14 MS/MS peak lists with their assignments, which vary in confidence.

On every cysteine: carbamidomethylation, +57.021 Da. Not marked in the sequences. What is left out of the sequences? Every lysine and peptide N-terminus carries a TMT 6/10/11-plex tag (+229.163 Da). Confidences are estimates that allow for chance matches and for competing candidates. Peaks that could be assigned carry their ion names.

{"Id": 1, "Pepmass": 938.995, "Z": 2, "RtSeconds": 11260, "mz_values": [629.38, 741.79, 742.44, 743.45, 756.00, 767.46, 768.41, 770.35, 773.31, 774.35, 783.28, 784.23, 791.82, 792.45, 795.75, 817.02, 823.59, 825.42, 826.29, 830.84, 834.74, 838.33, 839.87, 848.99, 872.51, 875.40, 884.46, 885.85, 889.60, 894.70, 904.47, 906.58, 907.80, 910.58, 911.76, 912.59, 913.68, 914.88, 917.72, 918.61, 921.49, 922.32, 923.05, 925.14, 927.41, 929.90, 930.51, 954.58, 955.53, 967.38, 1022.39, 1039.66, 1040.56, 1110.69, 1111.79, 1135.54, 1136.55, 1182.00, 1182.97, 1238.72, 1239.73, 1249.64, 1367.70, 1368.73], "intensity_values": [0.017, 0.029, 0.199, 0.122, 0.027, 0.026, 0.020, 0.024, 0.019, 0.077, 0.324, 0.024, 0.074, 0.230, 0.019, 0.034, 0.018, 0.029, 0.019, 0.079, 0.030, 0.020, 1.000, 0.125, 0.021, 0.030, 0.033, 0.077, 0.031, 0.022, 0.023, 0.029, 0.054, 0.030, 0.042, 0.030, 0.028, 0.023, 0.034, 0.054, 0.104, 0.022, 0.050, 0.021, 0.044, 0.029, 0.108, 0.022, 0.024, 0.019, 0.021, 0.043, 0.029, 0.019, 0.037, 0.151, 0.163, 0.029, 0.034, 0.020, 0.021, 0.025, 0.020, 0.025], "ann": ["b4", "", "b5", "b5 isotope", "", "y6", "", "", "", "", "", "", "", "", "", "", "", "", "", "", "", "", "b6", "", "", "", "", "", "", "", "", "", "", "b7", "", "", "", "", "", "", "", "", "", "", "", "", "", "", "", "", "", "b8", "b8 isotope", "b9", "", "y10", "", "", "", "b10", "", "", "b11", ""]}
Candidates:
1. LQGTLPAEAQENTLY - 0.99
Chemical formula: C80[13C]4H134N19[15N]O28
Precursor neutral mass: 1875.975 Da
Residues the ladder does not order: L1-T4, N12-Y15

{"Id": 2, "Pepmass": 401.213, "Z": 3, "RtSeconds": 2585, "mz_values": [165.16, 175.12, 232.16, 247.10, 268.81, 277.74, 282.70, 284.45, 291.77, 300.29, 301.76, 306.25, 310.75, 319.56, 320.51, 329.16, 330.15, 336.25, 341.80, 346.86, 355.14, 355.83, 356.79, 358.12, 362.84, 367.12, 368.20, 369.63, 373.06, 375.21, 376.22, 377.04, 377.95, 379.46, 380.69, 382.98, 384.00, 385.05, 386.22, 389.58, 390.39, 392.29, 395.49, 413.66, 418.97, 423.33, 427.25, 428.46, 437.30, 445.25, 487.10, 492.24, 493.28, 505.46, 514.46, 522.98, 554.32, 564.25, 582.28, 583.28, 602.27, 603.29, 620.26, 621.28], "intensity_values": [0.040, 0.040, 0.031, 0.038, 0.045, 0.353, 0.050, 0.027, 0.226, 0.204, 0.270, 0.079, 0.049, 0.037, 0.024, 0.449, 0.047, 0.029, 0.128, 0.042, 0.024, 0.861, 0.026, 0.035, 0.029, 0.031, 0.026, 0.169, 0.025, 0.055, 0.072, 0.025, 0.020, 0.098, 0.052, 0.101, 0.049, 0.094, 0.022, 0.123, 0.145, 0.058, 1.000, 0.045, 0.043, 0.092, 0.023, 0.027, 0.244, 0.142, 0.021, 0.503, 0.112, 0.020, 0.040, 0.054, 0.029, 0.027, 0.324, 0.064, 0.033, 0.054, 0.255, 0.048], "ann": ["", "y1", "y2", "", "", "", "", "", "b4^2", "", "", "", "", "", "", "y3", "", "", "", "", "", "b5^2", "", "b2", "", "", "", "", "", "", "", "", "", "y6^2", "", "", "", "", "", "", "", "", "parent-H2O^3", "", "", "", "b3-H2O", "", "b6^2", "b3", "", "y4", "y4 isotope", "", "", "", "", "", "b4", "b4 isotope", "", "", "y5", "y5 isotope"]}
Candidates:
1. AGSHQYPGR - 0.99
Chemical formula: C49[13C]4H81N16[15N]O15
Precursor neutral mass: 1200.617 Da
Residues the ladder does not order: A1-G2

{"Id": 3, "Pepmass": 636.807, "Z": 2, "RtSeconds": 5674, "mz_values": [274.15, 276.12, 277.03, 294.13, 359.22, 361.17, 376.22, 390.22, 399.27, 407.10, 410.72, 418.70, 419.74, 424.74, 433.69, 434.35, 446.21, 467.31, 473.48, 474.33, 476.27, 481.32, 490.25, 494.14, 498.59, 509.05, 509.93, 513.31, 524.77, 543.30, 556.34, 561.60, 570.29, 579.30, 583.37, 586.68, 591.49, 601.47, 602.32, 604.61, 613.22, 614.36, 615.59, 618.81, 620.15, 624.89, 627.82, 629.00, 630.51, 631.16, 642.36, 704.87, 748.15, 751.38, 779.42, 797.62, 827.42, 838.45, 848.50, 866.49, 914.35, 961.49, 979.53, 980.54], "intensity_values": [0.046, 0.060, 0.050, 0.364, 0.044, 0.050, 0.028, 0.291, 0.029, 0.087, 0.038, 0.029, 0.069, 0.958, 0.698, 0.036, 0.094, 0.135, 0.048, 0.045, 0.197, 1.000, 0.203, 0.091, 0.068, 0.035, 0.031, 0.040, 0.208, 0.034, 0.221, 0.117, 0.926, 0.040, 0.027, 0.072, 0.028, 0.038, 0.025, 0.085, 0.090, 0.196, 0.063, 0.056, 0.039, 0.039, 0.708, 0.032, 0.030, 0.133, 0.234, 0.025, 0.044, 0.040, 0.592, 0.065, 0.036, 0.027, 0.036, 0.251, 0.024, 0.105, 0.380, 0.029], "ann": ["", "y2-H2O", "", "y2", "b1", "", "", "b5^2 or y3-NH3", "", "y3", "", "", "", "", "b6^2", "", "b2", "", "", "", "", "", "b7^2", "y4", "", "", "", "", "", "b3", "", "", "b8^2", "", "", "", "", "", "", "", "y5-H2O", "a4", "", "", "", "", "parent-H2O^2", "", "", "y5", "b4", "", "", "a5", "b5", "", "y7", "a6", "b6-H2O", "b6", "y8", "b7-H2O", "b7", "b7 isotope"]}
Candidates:
1. ESPVHSICD - 0.99
Chemical formula: C50[13C]4H86N13[15N]O19S
Precursor neutral mass: 1271.599 Da
Residues the ladder does not order: none

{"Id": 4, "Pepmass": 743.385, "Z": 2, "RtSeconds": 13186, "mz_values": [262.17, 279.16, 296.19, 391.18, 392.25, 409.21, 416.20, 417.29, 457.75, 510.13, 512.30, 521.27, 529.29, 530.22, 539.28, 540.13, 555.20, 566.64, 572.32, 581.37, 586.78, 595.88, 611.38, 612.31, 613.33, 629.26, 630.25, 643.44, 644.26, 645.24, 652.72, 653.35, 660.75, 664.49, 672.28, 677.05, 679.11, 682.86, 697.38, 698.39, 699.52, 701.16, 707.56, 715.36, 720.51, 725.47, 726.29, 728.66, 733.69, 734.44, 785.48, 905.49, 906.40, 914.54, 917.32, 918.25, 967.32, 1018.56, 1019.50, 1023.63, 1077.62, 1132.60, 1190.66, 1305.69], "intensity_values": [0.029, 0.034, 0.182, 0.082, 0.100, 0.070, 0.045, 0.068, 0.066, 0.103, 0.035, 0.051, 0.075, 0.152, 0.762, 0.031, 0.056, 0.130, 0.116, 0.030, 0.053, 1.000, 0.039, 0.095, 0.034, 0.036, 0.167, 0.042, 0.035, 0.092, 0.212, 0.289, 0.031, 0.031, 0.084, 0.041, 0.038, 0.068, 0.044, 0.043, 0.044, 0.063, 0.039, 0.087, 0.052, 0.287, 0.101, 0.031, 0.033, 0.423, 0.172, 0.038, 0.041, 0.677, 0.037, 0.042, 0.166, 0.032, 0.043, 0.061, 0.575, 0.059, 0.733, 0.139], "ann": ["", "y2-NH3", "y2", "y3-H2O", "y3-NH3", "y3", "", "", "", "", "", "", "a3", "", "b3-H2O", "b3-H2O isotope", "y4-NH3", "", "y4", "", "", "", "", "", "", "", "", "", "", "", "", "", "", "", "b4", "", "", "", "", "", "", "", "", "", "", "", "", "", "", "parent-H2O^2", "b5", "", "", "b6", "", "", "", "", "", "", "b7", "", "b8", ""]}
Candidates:
1. VVEDIEYLNY - 0.99
Chemical formula: C66[13C]4H105N12[15N]O22
Precursor neutral mass: 1484.755 Da
Residues the ladder does not order: V1-D4, N9-Y10

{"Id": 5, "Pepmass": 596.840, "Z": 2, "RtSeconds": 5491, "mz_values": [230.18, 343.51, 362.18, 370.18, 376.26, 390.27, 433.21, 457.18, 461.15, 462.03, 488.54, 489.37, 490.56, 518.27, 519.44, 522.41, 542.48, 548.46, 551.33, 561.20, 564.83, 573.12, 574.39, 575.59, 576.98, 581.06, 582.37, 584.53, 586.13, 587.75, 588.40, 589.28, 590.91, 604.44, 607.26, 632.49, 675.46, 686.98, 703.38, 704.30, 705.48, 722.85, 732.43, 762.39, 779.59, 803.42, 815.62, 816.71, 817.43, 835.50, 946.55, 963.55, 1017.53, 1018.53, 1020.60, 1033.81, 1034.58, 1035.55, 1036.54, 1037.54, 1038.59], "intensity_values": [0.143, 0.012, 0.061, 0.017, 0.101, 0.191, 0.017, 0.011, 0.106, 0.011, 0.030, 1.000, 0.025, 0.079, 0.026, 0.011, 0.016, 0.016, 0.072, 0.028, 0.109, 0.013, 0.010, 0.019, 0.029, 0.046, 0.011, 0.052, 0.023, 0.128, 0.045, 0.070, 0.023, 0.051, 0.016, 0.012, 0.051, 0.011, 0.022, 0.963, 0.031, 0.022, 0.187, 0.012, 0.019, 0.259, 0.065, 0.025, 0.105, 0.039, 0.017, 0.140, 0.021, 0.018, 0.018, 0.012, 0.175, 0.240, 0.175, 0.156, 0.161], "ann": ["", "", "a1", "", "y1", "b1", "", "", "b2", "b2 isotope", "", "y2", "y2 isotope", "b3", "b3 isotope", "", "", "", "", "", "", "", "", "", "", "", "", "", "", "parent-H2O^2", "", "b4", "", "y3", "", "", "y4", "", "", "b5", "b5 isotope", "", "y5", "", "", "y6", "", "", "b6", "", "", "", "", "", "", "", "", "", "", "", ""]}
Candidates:
1. CAGADLK - 0.99
Chemical formula: C45[13C]8H91N11[15N]2O15S
Precursor neutral mass: 1191.665 Da
Residues the ladder does not order: none

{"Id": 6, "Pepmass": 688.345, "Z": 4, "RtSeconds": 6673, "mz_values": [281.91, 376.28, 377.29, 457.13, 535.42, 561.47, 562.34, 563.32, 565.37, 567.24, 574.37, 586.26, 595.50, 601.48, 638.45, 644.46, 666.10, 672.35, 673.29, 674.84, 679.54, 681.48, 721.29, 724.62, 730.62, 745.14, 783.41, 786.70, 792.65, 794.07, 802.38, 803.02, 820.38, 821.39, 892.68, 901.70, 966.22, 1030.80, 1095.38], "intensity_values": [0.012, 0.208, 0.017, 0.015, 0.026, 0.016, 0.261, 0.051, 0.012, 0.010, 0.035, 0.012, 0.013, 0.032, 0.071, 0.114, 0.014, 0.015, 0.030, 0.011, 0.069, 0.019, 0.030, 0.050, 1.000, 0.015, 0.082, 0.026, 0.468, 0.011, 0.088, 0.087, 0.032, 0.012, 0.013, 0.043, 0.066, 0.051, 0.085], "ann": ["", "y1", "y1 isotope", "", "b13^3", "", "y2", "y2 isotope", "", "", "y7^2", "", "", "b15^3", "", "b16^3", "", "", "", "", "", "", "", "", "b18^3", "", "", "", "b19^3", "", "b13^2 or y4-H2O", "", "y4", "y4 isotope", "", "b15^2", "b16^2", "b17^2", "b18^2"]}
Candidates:
1. VLHACAHNPTGTDPTEEEWK - 0.99
Chemical formula: C114[13C]8H186N30[15N]2O38S
Precursor neutral mass: 2749.351 Da
Residues the ladder does not order: V1-D13, P14-T15

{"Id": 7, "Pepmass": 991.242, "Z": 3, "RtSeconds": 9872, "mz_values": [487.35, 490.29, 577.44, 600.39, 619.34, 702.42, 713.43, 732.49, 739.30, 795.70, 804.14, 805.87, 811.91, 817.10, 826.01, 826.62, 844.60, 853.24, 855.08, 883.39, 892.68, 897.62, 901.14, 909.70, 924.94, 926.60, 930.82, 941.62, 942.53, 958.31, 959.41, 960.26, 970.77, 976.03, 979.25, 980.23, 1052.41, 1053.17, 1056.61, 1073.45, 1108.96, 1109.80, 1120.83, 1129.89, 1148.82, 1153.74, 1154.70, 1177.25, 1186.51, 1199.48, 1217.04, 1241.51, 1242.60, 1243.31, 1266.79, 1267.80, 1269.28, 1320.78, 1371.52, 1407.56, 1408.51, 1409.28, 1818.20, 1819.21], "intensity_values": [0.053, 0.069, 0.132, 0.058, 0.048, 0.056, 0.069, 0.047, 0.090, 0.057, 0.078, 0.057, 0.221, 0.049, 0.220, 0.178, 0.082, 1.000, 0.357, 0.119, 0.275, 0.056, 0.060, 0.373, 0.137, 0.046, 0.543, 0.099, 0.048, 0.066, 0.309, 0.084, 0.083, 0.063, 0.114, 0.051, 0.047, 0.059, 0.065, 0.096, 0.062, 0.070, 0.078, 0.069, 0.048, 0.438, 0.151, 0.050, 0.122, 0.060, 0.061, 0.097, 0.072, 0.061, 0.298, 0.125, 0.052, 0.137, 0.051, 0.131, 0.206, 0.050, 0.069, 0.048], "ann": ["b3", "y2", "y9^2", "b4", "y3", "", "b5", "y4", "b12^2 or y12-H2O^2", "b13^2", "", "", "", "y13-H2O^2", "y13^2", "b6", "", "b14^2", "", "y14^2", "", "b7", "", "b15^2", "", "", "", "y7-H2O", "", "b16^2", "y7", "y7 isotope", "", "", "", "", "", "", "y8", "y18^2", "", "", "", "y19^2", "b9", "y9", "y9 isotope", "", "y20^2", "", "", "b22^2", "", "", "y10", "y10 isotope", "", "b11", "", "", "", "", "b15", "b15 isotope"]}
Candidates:
1. GTVIIIANHGDRIDIPPGAVLENK at M+1 - 0.98
Chemical formula: C127[13C]8H226N34[15N]2O38
Precursor neutral mass: 2970.704 Da (M+1 peak)
Residues the ladder does not order: G1-V3, N8-H9, R12-I13, G18-V20, N23-K24

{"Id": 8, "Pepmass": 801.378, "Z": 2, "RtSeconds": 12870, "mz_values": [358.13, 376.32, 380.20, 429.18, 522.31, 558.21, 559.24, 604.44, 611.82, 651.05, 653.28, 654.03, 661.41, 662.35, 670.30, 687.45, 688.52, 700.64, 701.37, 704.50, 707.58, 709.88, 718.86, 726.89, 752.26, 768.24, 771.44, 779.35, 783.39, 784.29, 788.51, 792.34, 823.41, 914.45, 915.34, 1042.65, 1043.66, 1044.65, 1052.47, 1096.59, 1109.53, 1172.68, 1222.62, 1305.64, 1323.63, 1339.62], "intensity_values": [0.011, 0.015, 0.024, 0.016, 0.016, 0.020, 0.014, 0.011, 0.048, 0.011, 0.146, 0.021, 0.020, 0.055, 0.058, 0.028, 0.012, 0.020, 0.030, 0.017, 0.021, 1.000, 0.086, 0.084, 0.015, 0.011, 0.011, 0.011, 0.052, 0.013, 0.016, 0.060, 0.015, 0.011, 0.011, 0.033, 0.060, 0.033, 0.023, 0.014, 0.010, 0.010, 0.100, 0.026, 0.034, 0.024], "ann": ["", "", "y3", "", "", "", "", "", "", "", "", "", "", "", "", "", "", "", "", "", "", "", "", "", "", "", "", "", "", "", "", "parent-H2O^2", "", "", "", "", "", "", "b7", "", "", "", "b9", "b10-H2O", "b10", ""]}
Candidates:
1. EYDDNGEGITIF - 0.90
Chemical formula: C68[13C]4H105N14[15N]O26
Precursor neutral mass: 1600.741 Da
Residues the ladder does not order: E1-E7, G8-I9, I11-F12

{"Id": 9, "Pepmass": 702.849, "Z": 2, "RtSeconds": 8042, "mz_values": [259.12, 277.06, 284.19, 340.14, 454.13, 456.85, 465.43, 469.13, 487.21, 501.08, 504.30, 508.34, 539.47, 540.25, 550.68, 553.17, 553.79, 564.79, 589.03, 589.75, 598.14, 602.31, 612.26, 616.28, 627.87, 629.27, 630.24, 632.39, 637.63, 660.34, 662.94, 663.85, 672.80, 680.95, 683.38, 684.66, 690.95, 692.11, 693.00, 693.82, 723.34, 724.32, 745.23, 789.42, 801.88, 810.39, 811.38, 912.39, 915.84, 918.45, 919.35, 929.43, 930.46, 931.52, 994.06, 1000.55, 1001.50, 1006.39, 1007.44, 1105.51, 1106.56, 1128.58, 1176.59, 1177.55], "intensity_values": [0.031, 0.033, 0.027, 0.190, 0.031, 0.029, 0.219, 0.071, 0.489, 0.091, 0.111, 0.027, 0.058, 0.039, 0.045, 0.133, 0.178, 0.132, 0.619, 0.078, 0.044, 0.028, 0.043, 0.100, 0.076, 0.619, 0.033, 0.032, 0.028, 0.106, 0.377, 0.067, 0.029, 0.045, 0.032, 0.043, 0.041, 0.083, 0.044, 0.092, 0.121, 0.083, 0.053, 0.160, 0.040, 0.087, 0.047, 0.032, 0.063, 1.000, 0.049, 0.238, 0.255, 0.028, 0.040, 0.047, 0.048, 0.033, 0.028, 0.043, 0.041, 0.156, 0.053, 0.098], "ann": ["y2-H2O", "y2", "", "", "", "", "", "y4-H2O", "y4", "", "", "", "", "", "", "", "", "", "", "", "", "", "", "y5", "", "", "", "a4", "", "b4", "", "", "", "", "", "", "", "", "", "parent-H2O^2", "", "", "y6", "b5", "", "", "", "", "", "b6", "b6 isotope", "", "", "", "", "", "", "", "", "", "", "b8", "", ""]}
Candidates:
1. TETVEEPLEE - 0.75
Precursor neutral mass: 1403.683 Da

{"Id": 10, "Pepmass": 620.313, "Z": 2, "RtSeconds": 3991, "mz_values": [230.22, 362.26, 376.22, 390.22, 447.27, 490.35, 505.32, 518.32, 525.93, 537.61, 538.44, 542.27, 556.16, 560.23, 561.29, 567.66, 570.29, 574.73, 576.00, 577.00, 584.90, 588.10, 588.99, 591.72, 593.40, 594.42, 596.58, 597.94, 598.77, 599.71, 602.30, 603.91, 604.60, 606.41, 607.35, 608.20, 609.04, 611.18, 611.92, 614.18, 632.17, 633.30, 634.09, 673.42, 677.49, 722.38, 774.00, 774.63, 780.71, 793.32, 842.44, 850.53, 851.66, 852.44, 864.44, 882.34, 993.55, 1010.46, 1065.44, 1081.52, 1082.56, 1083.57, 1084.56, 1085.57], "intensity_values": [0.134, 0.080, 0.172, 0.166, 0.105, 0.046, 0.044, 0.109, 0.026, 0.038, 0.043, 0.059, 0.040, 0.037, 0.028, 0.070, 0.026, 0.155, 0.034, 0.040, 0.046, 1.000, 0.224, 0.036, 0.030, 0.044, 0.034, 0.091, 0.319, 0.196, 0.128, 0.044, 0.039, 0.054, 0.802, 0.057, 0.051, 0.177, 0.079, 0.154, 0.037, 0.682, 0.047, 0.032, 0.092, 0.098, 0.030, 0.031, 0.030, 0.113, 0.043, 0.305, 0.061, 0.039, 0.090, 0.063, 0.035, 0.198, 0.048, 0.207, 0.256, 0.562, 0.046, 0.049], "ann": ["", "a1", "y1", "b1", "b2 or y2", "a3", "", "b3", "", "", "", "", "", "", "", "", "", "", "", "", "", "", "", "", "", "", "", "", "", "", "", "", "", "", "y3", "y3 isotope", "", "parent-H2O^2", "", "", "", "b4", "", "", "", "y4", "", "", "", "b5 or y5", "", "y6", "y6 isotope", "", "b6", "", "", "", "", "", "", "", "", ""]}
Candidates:
1. CGADCAK - 0.99
Chemical formula: C44[13C]8H88N12[15N]2O16S2
Precursor neutral mass: 1238.611 Da
Residues the ladder does not order: G2-A3, C5-A6

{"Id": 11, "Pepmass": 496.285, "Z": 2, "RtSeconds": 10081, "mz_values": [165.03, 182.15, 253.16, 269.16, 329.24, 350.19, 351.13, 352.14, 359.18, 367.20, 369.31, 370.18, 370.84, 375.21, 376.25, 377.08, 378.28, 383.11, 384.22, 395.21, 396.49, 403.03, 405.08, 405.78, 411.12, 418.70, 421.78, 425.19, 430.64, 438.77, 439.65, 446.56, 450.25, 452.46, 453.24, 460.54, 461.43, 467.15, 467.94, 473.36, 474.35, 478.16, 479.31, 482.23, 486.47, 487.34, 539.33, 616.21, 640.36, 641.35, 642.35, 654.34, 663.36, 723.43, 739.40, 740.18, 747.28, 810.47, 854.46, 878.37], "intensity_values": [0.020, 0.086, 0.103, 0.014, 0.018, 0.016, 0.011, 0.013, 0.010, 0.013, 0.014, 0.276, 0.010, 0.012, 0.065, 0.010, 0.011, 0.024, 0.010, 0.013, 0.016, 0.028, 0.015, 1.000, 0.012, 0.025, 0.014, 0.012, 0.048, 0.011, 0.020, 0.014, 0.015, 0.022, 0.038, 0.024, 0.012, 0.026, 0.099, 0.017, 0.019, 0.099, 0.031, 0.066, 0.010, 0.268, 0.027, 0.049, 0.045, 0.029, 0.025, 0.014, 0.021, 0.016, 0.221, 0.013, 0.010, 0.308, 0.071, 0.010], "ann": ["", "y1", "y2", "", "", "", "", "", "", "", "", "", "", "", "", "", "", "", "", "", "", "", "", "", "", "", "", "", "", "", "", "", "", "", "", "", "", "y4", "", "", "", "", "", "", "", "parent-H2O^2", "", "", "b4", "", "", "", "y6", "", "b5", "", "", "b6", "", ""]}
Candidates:
1. VPVDVAY - 0.98
Chemical formula: C44[13C]4H75N8[15N]O13
Precursor neutral mass: 990.555 Da
Residues the ladder does not order: P2-V3

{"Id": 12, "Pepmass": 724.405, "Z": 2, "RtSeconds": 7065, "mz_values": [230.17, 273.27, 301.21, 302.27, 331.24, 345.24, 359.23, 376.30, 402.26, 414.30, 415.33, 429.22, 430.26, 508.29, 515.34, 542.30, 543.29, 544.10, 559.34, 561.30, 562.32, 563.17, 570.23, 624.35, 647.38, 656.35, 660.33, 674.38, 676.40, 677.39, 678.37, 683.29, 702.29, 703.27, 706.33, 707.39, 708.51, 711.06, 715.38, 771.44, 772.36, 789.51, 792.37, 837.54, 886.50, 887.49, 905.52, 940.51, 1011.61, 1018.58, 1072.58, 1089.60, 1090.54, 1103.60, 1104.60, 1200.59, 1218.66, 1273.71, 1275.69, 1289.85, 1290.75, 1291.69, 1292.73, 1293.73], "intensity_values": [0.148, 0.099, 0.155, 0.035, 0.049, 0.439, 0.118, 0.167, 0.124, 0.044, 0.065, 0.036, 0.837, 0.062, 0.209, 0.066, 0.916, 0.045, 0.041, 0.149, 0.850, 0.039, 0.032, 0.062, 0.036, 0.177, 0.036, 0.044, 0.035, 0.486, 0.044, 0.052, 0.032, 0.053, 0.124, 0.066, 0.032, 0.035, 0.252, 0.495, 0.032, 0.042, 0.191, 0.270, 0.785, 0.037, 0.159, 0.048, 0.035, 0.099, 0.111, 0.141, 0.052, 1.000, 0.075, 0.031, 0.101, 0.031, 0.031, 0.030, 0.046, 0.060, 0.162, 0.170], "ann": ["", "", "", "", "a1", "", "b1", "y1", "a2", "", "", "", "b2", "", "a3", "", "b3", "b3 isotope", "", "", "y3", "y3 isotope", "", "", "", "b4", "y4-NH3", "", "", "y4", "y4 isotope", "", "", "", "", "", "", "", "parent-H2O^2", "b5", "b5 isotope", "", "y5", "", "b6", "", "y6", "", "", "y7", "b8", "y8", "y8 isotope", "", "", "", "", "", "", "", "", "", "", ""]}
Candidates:
1. EALIDN(deam)GEK - 0.99
Chemical formula: C57[13C]8H108N12[15N]2O22
Precursor neutral mass: 1446.795 Da
Residues the ladder does not order: G7-E8

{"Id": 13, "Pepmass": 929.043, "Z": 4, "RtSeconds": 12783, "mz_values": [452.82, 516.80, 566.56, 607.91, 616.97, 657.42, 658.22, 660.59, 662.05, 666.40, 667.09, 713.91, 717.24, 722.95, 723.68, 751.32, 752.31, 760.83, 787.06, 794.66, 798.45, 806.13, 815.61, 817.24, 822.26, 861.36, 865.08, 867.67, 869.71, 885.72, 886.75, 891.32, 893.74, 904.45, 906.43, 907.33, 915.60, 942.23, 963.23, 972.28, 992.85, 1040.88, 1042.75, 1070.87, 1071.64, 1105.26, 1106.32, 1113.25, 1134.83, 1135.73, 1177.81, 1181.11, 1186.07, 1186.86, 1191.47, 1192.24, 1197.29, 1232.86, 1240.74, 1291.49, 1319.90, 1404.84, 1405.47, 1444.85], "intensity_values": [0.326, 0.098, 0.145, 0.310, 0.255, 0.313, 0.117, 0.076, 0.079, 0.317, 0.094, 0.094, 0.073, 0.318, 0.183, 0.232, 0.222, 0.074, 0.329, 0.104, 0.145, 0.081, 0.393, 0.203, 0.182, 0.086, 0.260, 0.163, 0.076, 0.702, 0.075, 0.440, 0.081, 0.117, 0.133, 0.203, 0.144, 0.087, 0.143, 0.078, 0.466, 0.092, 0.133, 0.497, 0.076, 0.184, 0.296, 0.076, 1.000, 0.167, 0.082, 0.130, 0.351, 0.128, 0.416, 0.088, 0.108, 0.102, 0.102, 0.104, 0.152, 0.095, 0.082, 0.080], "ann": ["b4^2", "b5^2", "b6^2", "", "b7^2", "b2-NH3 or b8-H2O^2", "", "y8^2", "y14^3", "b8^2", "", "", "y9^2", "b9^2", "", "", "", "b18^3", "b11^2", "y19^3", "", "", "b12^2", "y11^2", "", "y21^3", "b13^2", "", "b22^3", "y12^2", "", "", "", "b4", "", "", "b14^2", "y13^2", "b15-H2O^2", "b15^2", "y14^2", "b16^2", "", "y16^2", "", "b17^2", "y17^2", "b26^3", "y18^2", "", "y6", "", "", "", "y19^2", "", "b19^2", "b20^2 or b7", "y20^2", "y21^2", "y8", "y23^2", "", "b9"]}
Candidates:
1. SKDDQVTVIGAGVTLHEALAAAEMLKK at M+1 - 0.99
Chemical formula: C153[13C]16H287N37[15N]4O48S
Precursor neutral mass: 3712.143 Da (M+1 peak)
Residues the ladder does not order: S1-D4, E23-K26

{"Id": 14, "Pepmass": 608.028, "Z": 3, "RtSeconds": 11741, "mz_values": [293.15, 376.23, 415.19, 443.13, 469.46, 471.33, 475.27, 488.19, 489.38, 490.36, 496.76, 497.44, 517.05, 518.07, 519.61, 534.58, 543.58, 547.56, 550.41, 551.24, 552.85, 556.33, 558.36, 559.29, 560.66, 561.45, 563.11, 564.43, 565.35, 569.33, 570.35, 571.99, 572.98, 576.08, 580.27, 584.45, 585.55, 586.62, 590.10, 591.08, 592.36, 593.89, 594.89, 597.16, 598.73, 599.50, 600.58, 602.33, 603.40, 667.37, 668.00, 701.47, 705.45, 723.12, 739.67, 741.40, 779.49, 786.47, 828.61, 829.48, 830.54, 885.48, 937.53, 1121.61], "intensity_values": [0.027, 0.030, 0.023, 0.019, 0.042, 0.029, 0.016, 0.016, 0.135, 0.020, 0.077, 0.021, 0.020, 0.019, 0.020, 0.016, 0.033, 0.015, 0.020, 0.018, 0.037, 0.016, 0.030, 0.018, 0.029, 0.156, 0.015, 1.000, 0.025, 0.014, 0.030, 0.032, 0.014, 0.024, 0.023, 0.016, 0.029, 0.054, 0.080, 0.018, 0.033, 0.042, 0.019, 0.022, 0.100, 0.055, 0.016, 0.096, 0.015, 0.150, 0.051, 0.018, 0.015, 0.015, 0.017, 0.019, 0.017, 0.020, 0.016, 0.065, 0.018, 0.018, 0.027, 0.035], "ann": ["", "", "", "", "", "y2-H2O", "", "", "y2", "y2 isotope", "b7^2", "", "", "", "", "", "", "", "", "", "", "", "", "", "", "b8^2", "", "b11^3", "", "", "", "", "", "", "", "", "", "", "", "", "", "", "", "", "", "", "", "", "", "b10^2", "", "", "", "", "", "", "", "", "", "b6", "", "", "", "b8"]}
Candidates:
1. QVVDSAYEVIKL - 0.90
Chemical formula: C78[13C]8H142N16[15N]2O24
Precursor neutral mass: 1821.062 Da
Residues the ladder does not order: Q1-A6, V9-I10

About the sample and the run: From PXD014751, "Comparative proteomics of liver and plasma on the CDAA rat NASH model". The sample was taken from Rattus norvegicus. Conditions of this sample: strain: Han Wistar (RjHan:WI); time: 12 weeks on diet; diet: CDAA and CSAA animals mixed in one TMT plex. Enzymatic digestion was performed using trypsin. Spectra were recorded on Orbitrap Fusion Lumos using CID fragmentation. The fragment scans are low resolution (about ±0.5 m/z).